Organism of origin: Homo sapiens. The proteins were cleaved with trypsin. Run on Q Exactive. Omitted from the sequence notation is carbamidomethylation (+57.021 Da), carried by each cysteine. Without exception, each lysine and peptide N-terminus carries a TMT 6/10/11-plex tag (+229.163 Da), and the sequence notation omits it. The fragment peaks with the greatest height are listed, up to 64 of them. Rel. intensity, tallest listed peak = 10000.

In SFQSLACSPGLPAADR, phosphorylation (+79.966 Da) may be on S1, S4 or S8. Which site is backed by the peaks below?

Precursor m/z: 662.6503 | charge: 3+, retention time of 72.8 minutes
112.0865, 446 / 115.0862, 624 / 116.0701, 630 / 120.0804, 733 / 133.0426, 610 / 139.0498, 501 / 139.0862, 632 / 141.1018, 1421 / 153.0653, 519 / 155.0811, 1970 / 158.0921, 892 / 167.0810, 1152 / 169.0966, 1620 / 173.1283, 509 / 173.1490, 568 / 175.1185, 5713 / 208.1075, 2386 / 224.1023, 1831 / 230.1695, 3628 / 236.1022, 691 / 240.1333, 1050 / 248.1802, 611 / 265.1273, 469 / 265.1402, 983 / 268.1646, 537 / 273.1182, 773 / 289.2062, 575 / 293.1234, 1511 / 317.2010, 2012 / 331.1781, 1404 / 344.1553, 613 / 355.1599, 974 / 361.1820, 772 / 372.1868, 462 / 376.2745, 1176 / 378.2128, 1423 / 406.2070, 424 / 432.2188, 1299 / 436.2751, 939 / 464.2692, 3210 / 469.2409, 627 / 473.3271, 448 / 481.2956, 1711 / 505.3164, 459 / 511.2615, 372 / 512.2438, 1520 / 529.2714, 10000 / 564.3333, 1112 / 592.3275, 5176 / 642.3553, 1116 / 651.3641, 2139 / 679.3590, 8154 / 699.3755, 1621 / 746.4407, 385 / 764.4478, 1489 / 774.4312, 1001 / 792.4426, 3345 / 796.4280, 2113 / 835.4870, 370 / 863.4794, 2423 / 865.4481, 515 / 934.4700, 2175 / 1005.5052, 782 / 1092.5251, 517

It sits on S8: SFQSLACS[Phospho]PGLPAADR. A fit to b4 at 679.3590, b5 at 792.4426 and b6 at 863.4794 is obtained with S8 and not with S4. b3 at 592.3275, b4 at 679.3590 and b5 at 792.4426: consistent with S8, not with S1.

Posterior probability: 99%
Identified fragments: 529.2714 y5 | 679.3590 b4 | 175.1185 y1 | 592.3275 b3 | 230.1695 tag ion | 792.4426 b5 | 464.2692 b2 | 863.4794 b6 | 651.3641 a4 | 796.4280 y8 | 317.2010 b1 | 155.0811 int(PG) | 699.3755 y7 | 169.0966 int(PA) | 512.2438 y5-NH3 | 764.4478 a5 | 141.1018 int(PA-CO) | 432.2188 y4 | 642.3553 y6 | 564.3333 a3 | 240.1333 int(PAA) | 774.4312 b5-H2O | 265.1402 y5^2 | 355.1599 int(PAAD) | 436.2751 a2 | 158.0921 y1-NH3 | 1005.5052 b7-H2O | 273.1182 y2-NH3 | 361.1820 y3 | 120.0804 imm(F) | 344.1553 y3-NH3 | 133.0426 imm(C(cam)) | 289.2062 a1 | 268.1646 int(PGL) | 1092.5251 b8-H3PO4 | 865.4481 y9-H3PO4 | 112.0865 imm(R-NH3) | 511.2615 y5-H2O | 835.4870 a6